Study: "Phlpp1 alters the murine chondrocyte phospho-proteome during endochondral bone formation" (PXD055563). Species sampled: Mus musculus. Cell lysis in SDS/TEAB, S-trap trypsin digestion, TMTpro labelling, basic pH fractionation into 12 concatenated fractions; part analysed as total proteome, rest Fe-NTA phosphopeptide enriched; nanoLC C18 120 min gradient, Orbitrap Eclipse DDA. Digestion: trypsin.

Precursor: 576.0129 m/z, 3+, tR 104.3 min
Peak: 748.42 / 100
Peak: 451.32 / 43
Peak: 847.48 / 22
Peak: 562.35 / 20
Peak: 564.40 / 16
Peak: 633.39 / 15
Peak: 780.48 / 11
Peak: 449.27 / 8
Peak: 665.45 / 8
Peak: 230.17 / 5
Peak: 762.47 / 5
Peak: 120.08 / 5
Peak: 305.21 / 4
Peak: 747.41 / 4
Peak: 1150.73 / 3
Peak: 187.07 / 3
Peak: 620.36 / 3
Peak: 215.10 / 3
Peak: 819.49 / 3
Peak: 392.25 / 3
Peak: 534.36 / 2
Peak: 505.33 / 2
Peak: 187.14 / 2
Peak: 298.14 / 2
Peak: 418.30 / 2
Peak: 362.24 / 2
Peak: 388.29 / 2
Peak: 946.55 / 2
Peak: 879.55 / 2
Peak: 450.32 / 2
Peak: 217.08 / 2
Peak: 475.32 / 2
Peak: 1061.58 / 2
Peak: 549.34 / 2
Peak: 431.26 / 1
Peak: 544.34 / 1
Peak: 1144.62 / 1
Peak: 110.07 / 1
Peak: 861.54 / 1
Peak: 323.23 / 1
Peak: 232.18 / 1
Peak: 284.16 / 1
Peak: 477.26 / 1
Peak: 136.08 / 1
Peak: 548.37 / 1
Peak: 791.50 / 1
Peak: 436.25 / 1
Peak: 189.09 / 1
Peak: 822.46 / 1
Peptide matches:
1. (+304.21)-GSLADVVDTLK(+304.21) | high
PTMs: a TMTpro tag on the N-terminus and a TMTpro tag on K11; Theoretical neutral mass: 1725.0169 Da; Error: -0.0 ppm; Explained intensity: 85%; Cleavages seen: 10 of 10; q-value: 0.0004
Annotated peaks:
m/z 187.07: int(AD)
m/z 189.09: int(DT-CO)
m/z 215.10: int(DV)
m/z 217.08: int(DT)
m/z 305.21: intact tag
m/z 362.24: b1+
m/z 431.26: b2-H2O+
m/z 449.27: b2+
m/z 451.32: y1+
m/z 534.36: a3+
m/z 544.34: b3-H2O+
m/z 562.35: b3+
m/z 564.40: y2+
m/z 633.39: b4+
m/z 665.45: y3+
m/z 748.42: b5+
m/z 762.47: y4-H2O+
m/z 780.48: y4+
m/z 819.49: a6+
m/z 847.48: b6+
m/z 861.54: y5-H2O+
m/z 879.55: y5+
m/z 946.55: b7+
m/z 1061.58: b8+
m/z 1144.62: b9-H2O+